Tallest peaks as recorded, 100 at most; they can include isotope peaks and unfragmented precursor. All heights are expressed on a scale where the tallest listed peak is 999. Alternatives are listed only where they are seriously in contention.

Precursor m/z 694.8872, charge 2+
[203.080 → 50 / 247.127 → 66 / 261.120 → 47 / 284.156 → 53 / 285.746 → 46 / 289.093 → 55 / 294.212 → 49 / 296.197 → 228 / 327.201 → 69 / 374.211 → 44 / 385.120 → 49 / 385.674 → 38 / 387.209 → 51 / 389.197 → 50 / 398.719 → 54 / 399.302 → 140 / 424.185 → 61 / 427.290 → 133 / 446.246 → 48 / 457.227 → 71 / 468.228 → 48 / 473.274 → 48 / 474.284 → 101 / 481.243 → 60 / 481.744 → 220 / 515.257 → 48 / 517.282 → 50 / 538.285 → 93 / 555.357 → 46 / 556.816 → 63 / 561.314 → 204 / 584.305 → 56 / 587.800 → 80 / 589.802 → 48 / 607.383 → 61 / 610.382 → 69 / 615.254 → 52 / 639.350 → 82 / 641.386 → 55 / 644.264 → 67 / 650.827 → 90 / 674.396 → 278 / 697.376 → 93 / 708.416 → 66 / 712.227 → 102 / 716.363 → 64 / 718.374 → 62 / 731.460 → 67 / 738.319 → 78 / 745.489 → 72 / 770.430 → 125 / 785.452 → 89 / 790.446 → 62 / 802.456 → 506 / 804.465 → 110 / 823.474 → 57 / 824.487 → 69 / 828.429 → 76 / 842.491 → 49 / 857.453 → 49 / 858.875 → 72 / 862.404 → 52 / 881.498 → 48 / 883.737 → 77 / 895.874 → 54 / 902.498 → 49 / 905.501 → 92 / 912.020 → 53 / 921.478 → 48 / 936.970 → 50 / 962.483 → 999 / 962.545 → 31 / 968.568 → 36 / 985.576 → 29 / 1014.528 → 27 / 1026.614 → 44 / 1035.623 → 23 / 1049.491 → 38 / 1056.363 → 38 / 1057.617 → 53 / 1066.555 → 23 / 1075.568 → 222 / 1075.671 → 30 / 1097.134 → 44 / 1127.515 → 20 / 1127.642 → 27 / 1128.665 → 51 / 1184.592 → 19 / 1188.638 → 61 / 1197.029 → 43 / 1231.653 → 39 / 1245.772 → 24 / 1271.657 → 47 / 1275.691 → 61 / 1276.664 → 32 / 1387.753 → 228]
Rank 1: LSLIC(+57.02)GALSWLR (0.99)
PTMs: carbamidomethylation on C5
Theoretical neutral mass: 1387.7646 Da
Share of listed intensity explained: 41%
Backbone bonds with an ion: 8 of 11
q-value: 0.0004
Protein: ATP-dependent DNA helicase DDX11 (Ddx11, Q6AXC6)
Residues: 52-63
Neutral mass: 1387.760 Da
Residues the ladder does not order: G6-A7, W10-R12
Peak assignments: 474.284 -> y3 | 561.314 -> y4 | 674.396 -> y5 | 802.456 -> y7 | 962.483 -> y8 | 481.744 -> y8++ | 1075.568 -> y9 | 538.285 -> y9++ | 1188.638 -> y10 | 1275.691 -> y11 | 427.290 -> b4 | 296.197 -> b3-H2O | 697.376 -> b7-H2O | 289.093 -> int C(+57.02)GA

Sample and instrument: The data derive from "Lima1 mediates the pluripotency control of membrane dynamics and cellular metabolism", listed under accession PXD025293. Taxonomy: Mus musculus. Sample conditions: treatment: proximity-dependent biotinylation of Lima1 interactors; extract: anti-biotin antibody enrichment of biotinylated peptides. The enzyme used for digestion was trypsin. Instrument = timsTOF Pro. Fragment m/z values are singly charged equivalents where a charge could be assigned, and as recorded otherwise.